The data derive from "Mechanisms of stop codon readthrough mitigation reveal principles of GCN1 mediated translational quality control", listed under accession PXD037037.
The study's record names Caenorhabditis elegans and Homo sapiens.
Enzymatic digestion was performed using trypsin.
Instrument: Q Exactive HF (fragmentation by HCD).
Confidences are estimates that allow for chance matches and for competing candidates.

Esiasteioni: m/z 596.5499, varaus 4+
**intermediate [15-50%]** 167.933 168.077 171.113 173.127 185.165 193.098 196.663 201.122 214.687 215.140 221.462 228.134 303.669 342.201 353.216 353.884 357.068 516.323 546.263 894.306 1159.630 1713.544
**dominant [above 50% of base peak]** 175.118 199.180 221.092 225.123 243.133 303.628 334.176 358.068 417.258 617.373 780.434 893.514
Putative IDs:
#1 YGIIC(+57.02)M(+15.99)EDLIHEIYTVGK(+57.02)R (prob. 75%)
Fragment matches:
- 175.12: y1
- 193.10: a2
- 221.09: b2
- 334.18: b3
- 342.20: int. DLI
- 417.26: y3
- 516.32: y4
- 617.37: y5
- 780.43: y6
- 893.51: y7
- 1159.63: y9